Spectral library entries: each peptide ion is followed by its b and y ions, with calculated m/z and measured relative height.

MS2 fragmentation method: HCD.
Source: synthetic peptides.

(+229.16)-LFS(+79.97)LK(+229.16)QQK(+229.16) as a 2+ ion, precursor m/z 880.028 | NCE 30
[
> 343.254 [76] <b1>
> 376.276 [100] <y1>
> 490.323 [64] <b2>
> 504.334 [34] <y2>
> 551.871 [23] <y5(2+)>
> 632.393 [45] <y3>
> 635.370 [15] <y6(2+)>
> 692.394 [25] <b7(2+)>
> 989.651 [35] <y4>
> 1102.735 [80] <y5>
> 1383.780 [16] <b7>
]

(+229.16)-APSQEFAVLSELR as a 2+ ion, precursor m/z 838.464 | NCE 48
[
> 175.119 [100] <y1>
> 288.203 [86] <y2>
> 301.207 [88] <b1>
> 398.260 [5] <b2>
> 417.246 [6] <y3>
> 485.292 [12] <b3>
> 504.278 [8] <y4>
> 613.351 [18] <b4>
> 617.362 [6] <y5>
> 716.430 [4] <y6>
> 742.393 [40] <b5>
> 787.467 [5] <y7>
> 889.462 [13] <b6>
> 934.536 [7] <y8>
> 960.499 [12] <b7>
> 1059.567 [2] <b8>
> 1063.578 [2] <y9>
> 1278.669 [1] <y11>
> 1375.722 [2] <y12>
]

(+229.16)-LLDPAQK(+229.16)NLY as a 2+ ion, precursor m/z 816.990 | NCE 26
[
> 343.254 [11] <b1>
> 456.338 [11] <b2>
> 571.365 [100] <b3>
> 612.889 [6] <b7(2+)>
> 669.911 [11] <b8(2+)>
> 726.453 [30] <b9(2+)>
> 766.466 [4] <y4>
> 867.514 [3] <b6>
> 894.525 [3] <y5>
> 965.562 [1] <y6>
> 1062.615 [87] <y7>
> 1177.641 [9] <y8>
> 1290.725 [10] <y9>
]

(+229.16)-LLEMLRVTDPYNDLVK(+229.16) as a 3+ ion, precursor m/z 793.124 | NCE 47
[
> 343.254 [68] <b1>
> 352.231 [2] <y4(2+)>
> 376.276 [99] <y1>
> 456.338 [38] <b2>
> 475.344 [43] <y2>
> 493.307 [19] <b6(2+)>
> 542.841 [2] <b7(2+)>
> 585.381 [100] <b3>
> 588.428 [43] <y3>
> 593.365 [8] <b8(2+)>
> 650.878 [74] <b9(2+)>
> 699.405 [2] <b10(2+)>
> 703.455 [11] <y4>
> 716.421 [79] <b4>
> 780.937 [1] <b11(2+)>
> 817.498 [11] <y5>
> 829.505 [26] <b5>
> 837.958 [3] <b12(2+)>
> 895.471 [14] <b13(2+)>
> 896.995 [2] <y13(2+)>
> 980.561 [5] <y6>
> 985.607 [4] <b6>
> 1077.614 [18] <y7>
> 1185.723 [1] <b8>
> 1300.750 [14] <b9>
]

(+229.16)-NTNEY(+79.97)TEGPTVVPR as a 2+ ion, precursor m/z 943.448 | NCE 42
[
> 175.119 [58] <y1>
> 272.172 [100] <y2>
> 344.213 [69] <b1>
> 371.240 [28] <y3>
> 445.261 [25] <b2>
> 470.309 [17] <y4>
> 559.304 [29] <b3>
> 571.356 [3] <y5>
> 668.409 [15] <y6>
> 688.346 [39] <b4>
> 725.430 [60] <y7>
> 854.473 [8] <y8>
> 931.376 [12] <b5>
> 955.521 [8] <y9>
> 1032.424 [7] <b6>
> 1161.466 [12] <b7>
> 1198.550 [4] <y10>
> 1218.488 [11] <b8>
> 1327.593 [2] <y11>
]